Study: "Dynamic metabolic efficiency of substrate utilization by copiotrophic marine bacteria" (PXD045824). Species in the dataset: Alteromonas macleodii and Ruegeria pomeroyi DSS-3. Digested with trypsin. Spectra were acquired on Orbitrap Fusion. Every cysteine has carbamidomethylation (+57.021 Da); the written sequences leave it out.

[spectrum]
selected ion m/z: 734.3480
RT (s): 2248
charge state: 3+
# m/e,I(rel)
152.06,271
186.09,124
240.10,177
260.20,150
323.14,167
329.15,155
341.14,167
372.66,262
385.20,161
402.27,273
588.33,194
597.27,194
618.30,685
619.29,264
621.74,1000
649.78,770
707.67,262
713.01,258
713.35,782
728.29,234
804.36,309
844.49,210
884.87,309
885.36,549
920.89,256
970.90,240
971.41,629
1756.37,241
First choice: GGGGRPDM(+15.99)AQGGGQDAGKADAAIK (prob. 90%)
Mods: oxidation on M8 | Chemical formula: C87H145N31O34S | Calculated monoisotopic mass: 2200.0291 Da | Mass error: -3.1 ppm | Intensity explained: 15% | Cleavages seen: 6 of 23 | Protein's organism: Ruegeria pomeroyi | Order taken from the database: G1-R5, P6-D7, A9-D15, A16-D20, I23-K24
Interpreted peaks: y(2) at 260.20 | internal ADAA at 329.15 | b(8)^2+ at 372.66 | b(5) at 385.20 | y(4) at 402.27 | b(7) at 597.27 | y(9) at 844.49